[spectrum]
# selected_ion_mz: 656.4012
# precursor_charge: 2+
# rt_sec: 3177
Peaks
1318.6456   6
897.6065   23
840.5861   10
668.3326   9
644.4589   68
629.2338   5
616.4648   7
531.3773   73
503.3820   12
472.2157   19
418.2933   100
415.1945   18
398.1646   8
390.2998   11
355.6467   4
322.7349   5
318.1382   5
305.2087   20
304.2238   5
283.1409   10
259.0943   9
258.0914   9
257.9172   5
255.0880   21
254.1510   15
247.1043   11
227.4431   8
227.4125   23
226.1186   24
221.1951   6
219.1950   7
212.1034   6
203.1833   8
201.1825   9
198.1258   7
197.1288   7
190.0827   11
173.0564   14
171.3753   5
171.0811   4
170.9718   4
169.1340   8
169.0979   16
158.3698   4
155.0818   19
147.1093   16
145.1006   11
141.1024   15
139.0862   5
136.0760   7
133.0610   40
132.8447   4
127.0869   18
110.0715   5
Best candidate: [iTRAQ8plex]-LILPVGPAGGN - very high
Modified residues: an iTRAQ 8-plex tag on the N-terminus
Elemental formula: C53[13C]7H102N15[15N]O16
Theoretical neutral mass: 1310.7865 Da
Precursor mass error: +1.0 ppm
Share of listed intensity explained: 72%
Cleavages seen: 9 of 10
Protein: Protein-L-isoaspartate O-methyltransferase (PCMT1, A0A452G457)
Position in protein: 237-247
Measured neutral mass: 1310.788 Da
Residues whose order the peaks leave open: P4-V5
What each peak is: 127.09 is internal GP-CO | 133.06 is y(1)+ | 141.10 is internal PA-CO | 155.08 is internal GP | 169.10 is internal PA | 169.13 is internal PV-CO | 173.06 is y(2)-NH3+ | 190.08 is y(2)+ | 197.13 is internal PV | 226.12 is internal GPA | 247.10 is y(3)+ | 254.15 is internal PVG | 283.14 is internal GPAG | 318.14 is y(4)+ | 390.30 is a(1)+ | 398.16 is y(5)-NH3+ | 415.19 is y(5)+ | 418.29 is b(1)+ | 472.22 is y(6)+ | 503.38 is a(2)+ | 531.38 is b(2)+ | 616.46 is a(3)+ | 644.46 is b(3)+ | 668.33 is y(8)+ | 840.59 is b(5)+ | 897.61 is b(6)+

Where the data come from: In terms of species, the sample is from Capra hircus. Sample details: strain: Anhui white goat; material: ovary; itraq mix: prepubertal and pubertal ovaries. Peptides were produced with trypsin as the protease. Which instrument? Q Exactive HF.